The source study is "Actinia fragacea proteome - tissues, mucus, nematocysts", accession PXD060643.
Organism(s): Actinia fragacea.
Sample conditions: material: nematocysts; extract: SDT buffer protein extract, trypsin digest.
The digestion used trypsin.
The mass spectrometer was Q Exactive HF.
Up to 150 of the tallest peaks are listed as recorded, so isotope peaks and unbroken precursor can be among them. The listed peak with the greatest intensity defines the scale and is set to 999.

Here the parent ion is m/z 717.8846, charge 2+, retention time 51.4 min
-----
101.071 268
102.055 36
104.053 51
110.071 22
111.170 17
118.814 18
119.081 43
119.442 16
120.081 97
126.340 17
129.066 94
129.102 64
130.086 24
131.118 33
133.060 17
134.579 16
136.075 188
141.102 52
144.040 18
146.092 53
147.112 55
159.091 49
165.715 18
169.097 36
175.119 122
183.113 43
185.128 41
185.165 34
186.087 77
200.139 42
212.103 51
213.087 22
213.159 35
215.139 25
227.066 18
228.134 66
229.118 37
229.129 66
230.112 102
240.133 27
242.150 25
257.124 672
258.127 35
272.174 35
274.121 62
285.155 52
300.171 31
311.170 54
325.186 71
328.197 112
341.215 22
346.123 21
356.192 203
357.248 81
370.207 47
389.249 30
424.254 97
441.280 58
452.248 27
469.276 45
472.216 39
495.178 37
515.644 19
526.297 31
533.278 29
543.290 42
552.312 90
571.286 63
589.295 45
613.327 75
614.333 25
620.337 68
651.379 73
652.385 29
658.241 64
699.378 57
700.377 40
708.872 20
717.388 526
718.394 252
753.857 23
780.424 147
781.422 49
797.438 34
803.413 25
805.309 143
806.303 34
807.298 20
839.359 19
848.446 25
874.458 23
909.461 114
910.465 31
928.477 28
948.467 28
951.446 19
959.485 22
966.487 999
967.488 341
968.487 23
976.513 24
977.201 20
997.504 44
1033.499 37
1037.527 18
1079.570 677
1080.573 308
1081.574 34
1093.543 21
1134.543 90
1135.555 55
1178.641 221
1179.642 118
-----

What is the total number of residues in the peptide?
It has 13 residues.

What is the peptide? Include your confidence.
AGQVLGEEVYTLR
Chance of being right: 99%

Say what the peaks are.
mz,ion
175.119,y1+
389.249,y3+
552.312,y4+
651.379,y5+
780.424,y6+
909.461,y7+
966.487,y8+
1079.570,y9+
1178.641,y10+
129.066,b2+
257.124,b3+
356.192,b4+
469.276,b5+
526.297,b6+
948.467,y8-H2O+
452.248,b5-NH3+
101.071,a2+
229.129,a3+
328.197,a4+
441.280,a5+
708.872,prec-H2O++
185.165,int. VL-CO
186.087,int. GQ
200.139,int. QV-CO
213.159,int. VL
215.139,int. TL
228.134,int. QV
229.118,int. EV
285.155,int. GQV
341.215,int. QVL
102.055,immonium E
136.075,immonium Y
258.127,b3+ isotope
652.385,y5+ isotope
781.422,y6+ isotope
910.465,y7+ isotope
967.488,y8+ isotope
968.487,y8+ 2nd isotope
1080.573,y9+ isotope
1081.574,y9+ 2nd isotope
1179.642,y10+ isotope

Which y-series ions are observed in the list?
y1, y3, y4, y5, y6, y7, y8, y9 and y10.